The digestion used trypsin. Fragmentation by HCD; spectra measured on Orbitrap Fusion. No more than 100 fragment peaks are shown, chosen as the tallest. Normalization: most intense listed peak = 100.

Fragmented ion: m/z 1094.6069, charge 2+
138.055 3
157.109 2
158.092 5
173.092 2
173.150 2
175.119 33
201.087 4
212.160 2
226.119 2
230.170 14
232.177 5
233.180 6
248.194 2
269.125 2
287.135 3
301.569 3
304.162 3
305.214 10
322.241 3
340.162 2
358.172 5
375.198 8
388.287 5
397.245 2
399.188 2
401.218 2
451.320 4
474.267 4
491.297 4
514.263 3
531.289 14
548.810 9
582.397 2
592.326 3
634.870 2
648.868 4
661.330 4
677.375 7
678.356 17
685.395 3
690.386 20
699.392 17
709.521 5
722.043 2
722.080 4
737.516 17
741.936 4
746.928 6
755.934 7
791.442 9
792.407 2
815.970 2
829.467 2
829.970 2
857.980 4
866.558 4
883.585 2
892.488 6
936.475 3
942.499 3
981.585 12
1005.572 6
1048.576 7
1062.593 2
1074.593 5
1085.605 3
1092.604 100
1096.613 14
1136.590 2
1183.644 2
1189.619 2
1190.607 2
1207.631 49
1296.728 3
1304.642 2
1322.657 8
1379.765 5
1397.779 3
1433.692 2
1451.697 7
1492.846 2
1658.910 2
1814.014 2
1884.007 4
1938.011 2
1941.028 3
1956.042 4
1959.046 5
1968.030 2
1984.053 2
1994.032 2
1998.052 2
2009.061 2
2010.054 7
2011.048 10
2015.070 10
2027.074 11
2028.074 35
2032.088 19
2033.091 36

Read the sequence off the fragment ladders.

The precursor has m/z 1094.6069 and charge 2+, which gives a neutral mass of 2187.199 Da.

Beginning at water plus a proton (19.018), read the y ions from the C-terminus:
y1 175.119: +156.101 = R
y2 304.162: +129.043 = E
y3 375.198: +71.036 = A
y4 474.267: +99.069 = V
y5 531.289: +57.022 = G
y6 678.356: +147.067 = F
y7 791.442: +113.086 = L/I
y8 892.488: +101.046 = T
y9 1005.572: +113.084 = L/I
y10 1092.604: +87.032 = S
y11 1207.631: +115.027 = D
y12 1322.657: +115.026 = D
y13 1451.697: +129.040 = E
From the end of the y ladder to the whole peptide (MH+): 736.51 = K(+304.21) with the terminal +304.21

b ions, from the N-terminus, starting at a proton (1.007):
b1 737.516: +736.509 = K(+304.21) with the terminal +304.21
b2 866.558: +129.042 = E
b3 981.585: +115.027 = D
b4 1096.613: +115.028 = D
b5 1183.644: +87.031 = S
b6 1296.728: +113.084 = L/I
b7 1397.779: +101.051 = T
b ion 1814.014: +416.235 = unidentified residues
Subtracting water and the last b ion from MH+: 356.18 = unidentified residues

Sequence matched: [+304.2071]-K[+304.2071]EDDSLTIFGVAER (theoretical mass 2187.203 Da). Note that the steps do not separate L from I.

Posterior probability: 0.99
Fragment assignments: 157.11 = y1-H2O+ | 158.09 = y1-NH3+ | 173.09 = AE-CO internal | 175.12 = y1+ | 201.09 = AE internal | 287.14 = y2-NH3+ | 304.16 = y2+ | 305.21 = whole tag | 358.17 = y3-NH3+ | 375.20 = y3+ | 474.27 = y4+ | 514.26 = y5-NH3+ | 531.29 = y5+ | 661.33 = y6-NH3+ | 678.36 = y6+ | 690.39 = b7-H2O++ | 699.39 = b7++ | 709.52 = a1+ | 737.52 = b1+ | 746.93 = b8-H2O++ | 755.93 = b8++ | 791.44 = y7+ | 829.47 = b9++ | 829.97 = b9++ M+1 | 857.98 = b10++ | 866.56 = b2+ | 892.49 = y8+ | 981.59 = b3+ | 1005.57 = y9+ | 1074.59 = y10-H2O+ | 1085.61 = precursor-H2O++ | 1092.60 = y10+ | 1096.61 = b4+ | 1183.64 = b5+ | 1189.62 = y11-H2O+ | 1190.61 = y11-NH3+ | 1207.63 = y11+ | 1296.73 = b6+ | 1304.64 = y12-H2O+ | 1322.66 = y12+ | 1379.77 = b7-H2O+ | 1397.78 = b7+ | 1433.69 = y13-H2O+ | 1451.70 = y13+ | 1492.85 = b8-H2O+ | 1814.01 = b11+